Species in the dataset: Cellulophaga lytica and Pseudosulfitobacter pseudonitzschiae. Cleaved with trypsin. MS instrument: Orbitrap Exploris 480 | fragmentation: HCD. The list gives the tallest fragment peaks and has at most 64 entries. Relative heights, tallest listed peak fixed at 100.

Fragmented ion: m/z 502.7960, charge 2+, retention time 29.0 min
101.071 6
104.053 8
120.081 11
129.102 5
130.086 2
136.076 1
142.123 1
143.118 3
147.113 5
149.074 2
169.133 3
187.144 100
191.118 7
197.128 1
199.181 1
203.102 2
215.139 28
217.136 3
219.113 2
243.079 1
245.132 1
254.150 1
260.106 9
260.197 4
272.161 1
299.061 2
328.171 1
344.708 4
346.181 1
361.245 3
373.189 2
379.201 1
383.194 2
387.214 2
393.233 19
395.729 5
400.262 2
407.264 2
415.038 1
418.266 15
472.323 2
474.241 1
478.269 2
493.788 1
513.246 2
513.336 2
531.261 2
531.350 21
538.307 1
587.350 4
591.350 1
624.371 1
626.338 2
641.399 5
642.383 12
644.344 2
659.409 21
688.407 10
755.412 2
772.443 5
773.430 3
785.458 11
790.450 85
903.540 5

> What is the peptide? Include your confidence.
TLMQIGTLK, probability 99%

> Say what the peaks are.
101.071  immonium Q
104.053  immonium M
129.102  y(1)-H2O+
130.086  y(1)-NH3+
147.113  y(1)+
187.144  a(2)+
197.128  b(2)-H2O+
215.139  b(2)+
217.136  int(LM-CO)
245.132  int(LM)
254.150  int(IGT-H2O)
260.106  int(MQ)
260.197  y(2)+
272.161  int(IGT)
328.171  b(3)-H2O+
346.181  b(3)+
361.245  y(3)+
373.189  int(LMQ)
387.214  y(7)-NH3++
395.729  y(7)++
418.266  y(4)+
474.241  b(4)+
493.788  parent-H2O++
513.336  y(5)-H2O+
531.350  y(5)+
626.338  b(6)-H2O+
641.399  y(6)-H2O+
642.383  y(6)-NH3+
644.344  b(6)+
659.409  y(6)+
772.443  y(7)-H2O+
773.430  y(7)-NH3+
790.450  y(7)+
903.540  y(8)+
Probable co-eluting peptide: FAPPLVMTK, charge 2, m/z 502.29; its peaks: b(2)+ 219.113, y(3)+ 379.201, y(4)+ 478.269, y(5)+ 591.350, y(6)+ 688.407, y(7)+ 785.458